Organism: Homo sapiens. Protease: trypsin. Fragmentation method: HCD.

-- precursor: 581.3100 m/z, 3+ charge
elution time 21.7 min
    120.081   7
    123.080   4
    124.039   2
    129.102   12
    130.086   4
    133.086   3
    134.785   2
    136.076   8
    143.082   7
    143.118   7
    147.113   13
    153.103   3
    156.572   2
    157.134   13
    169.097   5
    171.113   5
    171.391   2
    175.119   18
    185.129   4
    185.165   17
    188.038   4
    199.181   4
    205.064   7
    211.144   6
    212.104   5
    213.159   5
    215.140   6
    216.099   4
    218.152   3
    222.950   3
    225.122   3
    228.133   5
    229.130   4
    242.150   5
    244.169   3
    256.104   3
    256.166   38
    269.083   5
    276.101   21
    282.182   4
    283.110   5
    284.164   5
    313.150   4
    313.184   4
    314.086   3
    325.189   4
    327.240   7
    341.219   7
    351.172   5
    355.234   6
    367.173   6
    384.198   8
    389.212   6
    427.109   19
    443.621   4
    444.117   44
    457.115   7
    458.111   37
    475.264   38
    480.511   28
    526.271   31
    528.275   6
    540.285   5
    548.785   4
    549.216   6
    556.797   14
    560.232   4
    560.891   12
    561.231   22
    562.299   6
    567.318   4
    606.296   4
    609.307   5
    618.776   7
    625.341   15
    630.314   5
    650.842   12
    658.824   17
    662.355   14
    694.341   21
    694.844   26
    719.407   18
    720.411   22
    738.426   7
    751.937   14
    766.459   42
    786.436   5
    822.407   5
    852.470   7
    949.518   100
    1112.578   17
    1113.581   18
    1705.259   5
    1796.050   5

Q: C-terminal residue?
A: Residue: arginine (R).

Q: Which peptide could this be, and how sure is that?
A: AALVAGM[Oxidation]YPNLVHVDR 99%

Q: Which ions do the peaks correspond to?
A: 136.076 imm. Y | 143.082 b2 | 175.119 y1 | 228.133 internal-VAG | 256.166 b3 | 276.101 internal-AGM[Oxidation] | 325.189 internal-PNL | 327.240 a4 | 341.219 internal-LVAG | 355.234 b4 | 389.212 y3 | 475.264 y8^2 | 526.271 y4 | 556.797 y9^2 | 625.341 y5 | 630.314 y10^2 | 658.824 y11^2 | 694.341 y12^2 | 694.844 y12^2 isotope | 720.411 y6-18 | 738.426 y6 | 852.470 y7 | 949.518 y8 | 1112.578 y9 | 1113.581 y9 isotope

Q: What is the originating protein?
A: 3'-5' RNA helicase YTHDC2 (YTHDC2, Q9H6S0), residues 973 to 988.

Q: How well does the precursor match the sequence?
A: Using the theoretical m/z of 581.3067, one obtains an error of +5.8 ppm.

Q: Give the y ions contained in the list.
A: y1, y3, y4, y5, y6, y7, y8, y9, y10, y11 and y12.